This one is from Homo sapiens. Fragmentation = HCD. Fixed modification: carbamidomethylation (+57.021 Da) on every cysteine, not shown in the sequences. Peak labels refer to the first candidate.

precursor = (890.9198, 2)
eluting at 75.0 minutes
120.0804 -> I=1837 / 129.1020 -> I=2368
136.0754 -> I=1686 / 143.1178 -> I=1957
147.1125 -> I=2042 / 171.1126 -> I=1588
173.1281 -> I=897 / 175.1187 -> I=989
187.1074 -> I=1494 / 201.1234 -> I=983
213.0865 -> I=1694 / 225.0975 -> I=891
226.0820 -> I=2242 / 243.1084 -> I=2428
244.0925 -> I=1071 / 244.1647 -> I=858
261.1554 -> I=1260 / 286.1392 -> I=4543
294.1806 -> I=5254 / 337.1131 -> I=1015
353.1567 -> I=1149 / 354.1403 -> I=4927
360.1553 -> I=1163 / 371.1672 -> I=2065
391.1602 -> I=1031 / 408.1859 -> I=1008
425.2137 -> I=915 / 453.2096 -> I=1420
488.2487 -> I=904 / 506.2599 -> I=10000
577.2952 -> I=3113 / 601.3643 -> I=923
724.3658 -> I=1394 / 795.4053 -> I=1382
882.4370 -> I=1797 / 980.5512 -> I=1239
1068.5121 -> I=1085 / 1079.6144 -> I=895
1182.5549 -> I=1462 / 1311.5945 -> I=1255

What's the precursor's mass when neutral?
M = (m/z − 1.00728) × 2 = 1779.825 Da.

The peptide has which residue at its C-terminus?
K = lysine.

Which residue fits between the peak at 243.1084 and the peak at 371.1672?
The spacing comes out at 128.0588. That corresponds to glutamine (Q), residue mass 128.0586.

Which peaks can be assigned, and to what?
506.2599,y4+
294.1806,y2+
354.1403,b3-NH3+
577.2952,y5+
243.1084,b2+
129.1020,y1-H2O+
226.0820,b2-NH3+
371.1672,b3+
147.1125,y1+
120.0804,immonium F
882.4370,y8+
213.0865,internal PD
1182.5549,y10+
453.2096,b4-NH3+
724.3658,y6+
795.4053,y7+
1311.5945,y11+
360.1553,internal PDF
353.1567,b3-H2O+
1068.5121,y9+
244.0925,internal EN
488.2487,y4-H2O+
225.0975,b2-H2O+

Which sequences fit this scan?
QNQVENWSAFAPDFK, probability 0.99

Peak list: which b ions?
b2 and b3.

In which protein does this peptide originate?
Retinoblastoma-binding protein 5 (RBBP5, Q15291), residues 323 to 337.